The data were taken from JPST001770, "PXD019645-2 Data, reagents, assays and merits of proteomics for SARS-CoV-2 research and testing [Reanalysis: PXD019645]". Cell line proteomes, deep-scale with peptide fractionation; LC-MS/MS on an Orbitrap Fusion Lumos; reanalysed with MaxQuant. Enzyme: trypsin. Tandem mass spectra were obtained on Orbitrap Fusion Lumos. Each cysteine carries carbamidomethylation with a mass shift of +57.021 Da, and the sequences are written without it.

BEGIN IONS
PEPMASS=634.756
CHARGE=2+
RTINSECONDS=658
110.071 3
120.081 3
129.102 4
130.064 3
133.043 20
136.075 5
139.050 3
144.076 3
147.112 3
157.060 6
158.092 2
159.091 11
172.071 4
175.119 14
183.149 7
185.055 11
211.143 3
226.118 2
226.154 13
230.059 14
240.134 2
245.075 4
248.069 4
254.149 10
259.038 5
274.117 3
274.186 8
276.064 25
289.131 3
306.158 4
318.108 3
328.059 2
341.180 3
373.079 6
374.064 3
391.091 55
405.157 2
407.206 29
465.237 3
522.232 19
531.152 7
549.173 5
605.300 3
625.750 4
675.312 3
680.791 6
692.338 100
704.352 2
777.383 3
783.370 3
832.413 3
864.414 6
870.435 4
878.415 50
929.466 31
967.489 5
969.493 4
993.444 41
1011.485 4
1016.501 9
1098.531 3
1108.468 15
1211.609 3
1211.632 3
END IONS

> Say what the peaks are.
133.043 → a1+
158.092 → y1-NH3+
159.091 → Imm-W
175.119 → y1+
248.069 → a2+
276.064 → b2+
289.131 → y2-NH3+
306.158 → y2+
373.079 → b3-H2O+
391.091 → b3+
407.206 → y3+
522.232 → y4+
625.750 → precursor-H2O++
675.312 → y6-NH3+
692.338 → y6+
878.415 → y7+
993.444 → y8+
1108.468 → y9+

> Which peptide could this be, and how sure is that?
1. CDDWGLDTMR - 99%

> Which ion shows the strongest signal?
The peak at m/z 692.338 comes from y6+, that is, the last 6 residues (GLDTMR), charge 1+.

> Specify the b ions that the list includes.
b2 and b3.

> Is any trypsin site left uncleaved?
No, none.